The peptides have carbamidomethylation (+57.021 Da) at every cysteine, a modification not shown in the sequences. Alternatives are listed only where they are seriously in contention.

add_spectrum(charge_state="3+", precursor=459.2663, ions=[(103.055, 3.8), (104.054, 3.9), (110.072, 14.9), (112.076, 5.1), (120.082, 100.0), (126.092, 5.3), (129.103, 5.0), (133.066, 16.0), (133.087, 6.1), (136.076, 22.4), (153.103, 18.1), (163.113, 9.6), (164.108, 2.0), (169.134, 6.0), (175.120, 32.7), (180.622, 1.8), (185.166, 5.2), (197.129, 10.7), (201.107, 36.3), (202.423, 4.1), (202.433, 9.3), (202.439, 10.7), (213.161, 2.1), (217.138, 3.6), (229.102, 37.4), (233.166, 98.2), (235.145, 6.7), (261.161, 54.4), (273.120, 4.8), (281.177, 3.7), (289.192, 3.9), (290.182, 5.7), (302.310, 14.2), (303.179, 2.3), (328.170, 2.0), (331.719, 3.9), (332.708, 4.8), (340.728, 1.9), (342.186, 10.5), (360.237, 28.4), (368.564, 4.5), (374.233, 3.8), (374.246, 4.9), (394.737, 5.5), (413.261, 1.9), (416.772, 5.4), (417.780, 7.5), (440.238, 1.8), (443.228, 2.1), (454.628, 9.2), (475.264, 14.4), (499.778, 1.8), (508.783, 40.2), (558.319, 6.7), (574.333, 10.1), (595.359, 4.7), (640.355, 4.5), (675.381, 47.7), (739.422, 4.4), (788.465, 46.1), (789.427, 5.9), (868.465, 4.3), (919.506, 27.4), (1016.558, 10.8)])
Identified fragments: imm(M) 104.054 | imm(F) 120.082 | VP-CO internal 169.134 | y1 175.120 | y3²⁺ 180.622 | IV-CO internal 185.166 | VP internal 197.129 | PM-CO internal 201.107 | IV internal 213.161 | PM internal 229.102 | a2 233.166 | b2 261.161 | VPM internal 328.170 | PML internal 342.186 | y3 360.237 | y7²⁺ 394.737 | y4 475.264 | y9-H2O²⁺ 499.778 | y9²⁺ 508.783 | y10²⁺ 558.319 | y5 574.333 | y6 675.381 | y7 788.465 | y8 919.506 | b9 1016.558
Call: FIVPMLTVDGKR
Reliability: near certain
Precursor mass error: +5.6 ppm; Intensity explained: 72%; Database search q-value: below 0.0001; Protein: Aldo-keto reductase family 1 member A1 (AKR1A1, Q3ZCJ2); Residues: 298-309; Order taken from the database: F1-I2, G10-K11

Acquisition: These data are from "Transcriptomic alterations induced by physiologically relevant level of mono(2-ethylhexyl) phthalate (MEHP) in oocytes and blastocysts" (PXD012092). Source organism: Bos taurus. The sample: material: in vitro matured oocytes (pool of 200). The proteins were cleaved with trypsin. Instrument of acquisition: Q Exactive.